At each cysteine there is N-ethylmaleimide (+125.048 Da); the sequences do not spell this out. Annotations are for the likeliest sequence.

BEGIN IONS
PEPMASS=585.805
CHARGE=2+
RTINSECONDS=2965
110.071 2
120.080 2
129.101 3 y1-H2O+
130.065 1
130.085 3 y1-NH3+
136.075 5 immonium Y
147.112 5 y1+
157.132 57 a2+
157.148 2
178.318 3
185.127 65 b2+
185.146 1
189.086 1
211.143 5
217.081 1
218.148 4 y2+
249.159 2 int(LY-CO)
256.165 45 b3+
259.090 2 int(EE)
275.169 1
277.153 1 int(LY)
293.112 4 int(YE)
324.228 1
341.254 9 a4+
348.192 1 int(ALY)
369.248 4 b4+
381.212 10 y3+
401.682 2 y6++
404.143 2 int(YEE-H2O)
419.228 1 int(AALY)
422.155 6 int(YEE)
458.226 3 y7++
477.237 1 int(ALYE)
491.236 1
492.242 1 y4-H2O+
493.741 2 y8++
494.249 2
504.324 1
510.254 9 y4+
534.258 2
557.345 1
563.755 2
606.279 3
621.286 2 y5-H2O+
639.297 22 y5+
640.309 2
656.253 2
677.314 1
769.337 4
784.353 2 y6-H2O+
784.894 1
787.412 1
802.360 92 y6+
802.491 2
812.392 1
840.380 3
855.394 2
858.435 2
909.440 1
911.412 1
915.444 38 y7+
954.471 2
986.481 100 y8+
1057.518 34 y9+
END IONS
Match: LAALYEEYAK, firm, 99%
Share of listed intensity explained: 90% | Bonds covered: 9 of 9 | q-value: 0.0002

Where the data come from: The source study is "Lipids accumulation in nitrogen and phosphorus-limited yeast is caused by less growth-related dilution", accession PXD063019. Species in the dataset: Yarrowia lipolytica and Rhodotorula toruloides. Recorded for this sample: strain: IFO0880; material: cells; method: label-free data-dependent acquisition, Orbitrap Fusion Lumos. The proteins had been digested by trypsin. MS/MS fragmentation: HCD.